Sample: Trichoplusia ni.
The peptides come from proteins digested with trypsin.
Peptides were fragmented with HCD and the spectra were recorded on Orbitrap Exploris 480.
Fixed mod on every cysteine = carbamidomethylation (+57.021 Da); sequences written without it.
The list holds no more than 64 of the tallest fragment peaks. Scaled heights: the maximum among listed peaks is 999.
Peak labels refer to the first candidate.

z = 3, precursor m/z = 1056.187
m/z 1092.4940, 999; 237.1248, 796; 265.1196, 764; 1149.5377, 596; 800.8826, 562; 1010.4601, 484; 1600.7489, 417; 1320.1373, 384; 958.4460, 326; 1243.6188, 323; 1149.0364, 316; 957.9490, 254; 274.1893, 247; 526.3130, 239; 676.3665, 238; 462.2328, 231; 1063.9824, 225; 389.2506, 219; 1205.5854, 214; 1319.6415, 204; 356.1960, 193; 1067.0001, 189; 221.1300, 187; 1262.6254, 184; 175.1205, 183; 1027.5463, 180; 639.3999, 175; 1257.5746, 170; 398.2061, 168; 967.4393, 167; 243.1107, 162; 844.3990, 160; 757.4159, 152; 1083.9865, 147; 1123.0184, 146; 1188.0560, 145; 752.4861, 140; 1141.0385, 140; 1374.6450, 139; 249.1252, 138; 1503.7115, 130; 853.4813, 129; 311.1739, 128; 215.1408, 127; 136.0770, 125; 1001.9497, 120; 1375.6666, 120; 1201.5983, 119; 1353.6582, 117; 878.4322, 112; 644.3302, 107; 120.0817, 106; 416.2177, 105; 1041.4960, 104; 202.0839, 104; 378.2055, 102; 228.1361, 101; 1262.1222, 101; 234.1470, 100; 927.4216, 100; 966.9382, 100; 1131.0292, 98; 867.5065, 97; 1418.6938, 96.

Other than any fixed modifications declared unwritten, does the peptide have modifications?
None to report.

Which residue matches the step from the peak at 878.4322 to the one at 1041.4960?
Taking the difference yields 163.0638, in agreement with tyrosine (Y), residue mass 163.0633.

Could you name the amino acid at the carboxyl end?
It is lysine (K).

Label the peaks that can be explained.
1092.4940 y20²⁺, 1149.5377 y21²⁺ iso1, 1320.1373 y24²⁺ iso1, 958.4460 y17²⁺ iso1, 1149.0364 y21²⁺, 957.9490 y17²⁺, 676.3665 y6, 462.2328 y4, 1063.9824 y19²⁺, 1205.5854 y22²⁺, 1319.6415 y24²⁺, 1262.6254 y23²⁺ iso1, 1257.5746 y11, 398.2061 b4-H2O, 757.4159 b7, 1083.9865 y20-NH3²⁺, 853.4813 b8-NH3, 311.1739 b3-H2O, 215.1408 b2, 136.0770 imm. Y, 878.4322 y8, 644.3302 b6, 416.2177 b4, 1041.4960 y9, 1262.1222 y23²⁺, 234.1470 y2

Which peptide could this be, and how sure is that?
LTNSLDLLIGPDSRADIDSEYSDTLNNSK
Match confidence: 99%